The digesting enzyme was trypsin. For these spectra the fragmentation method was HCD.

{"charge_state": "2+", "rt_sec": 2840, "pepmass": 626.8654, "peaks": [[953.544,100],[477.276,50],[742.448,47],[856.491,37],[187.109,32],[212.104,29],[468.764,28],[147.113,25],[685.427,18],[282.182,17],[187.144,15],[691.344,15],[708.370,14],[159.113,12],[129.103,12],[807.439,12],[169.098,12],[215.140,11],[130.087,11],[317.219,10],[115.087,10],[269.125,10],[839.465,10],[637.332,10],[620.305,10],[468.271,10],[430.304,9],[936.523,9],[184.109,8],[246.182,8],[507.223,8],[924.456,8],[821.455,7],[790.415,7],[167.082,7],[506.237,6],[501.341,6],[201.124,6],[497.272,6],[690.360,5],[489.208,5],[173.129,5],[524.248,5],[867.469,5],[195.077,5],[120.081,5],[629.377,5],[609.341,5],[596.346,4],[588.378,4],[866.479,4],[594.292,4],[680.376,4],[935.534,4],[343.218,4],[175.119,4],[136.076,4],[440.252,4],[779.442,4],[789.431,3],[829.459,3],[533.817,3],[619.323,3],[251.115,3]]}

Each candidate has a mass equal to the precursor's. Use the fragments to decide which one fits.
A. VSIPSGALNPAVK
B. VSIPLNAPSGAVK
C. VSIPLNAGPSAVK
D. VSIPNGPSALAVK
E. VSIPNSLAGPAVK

D. Matched b and y ions: 10 for A, 9 for B, 9 for C, 15 for D and 11 for E.

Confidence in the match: secure, 99%
Identified fragments: 147.113 y1, 246.182 y2, 317.219 y3, 430.304 y4, 501.341 y5, 588.378 y6, 685.427 y7, 343.218 y7 2+, 742.448 y8, 856.491 y9, 953.544 y10, 477.276 y10 2+, 533.817 y11 2+, 187.109 b2, 936.523 b10, 129.103 y1-H2O, 130.087 y1-NH3, 839.465 y9-NH3, 935.534 y10-H2O, 468.271 y10-H2O 2+, 468.764 y10-NH3 2+, 169.098 b2-H2O, 282.182 b3-H2O, 159.113 a2, 173.129 internal SI-CO, 184.109 internal PN-CO, 201.124 internal SI, 212.104 internal PN, 269.125 internal PNG, 440.252 internal PSALA, 524.248 internal PNGPSA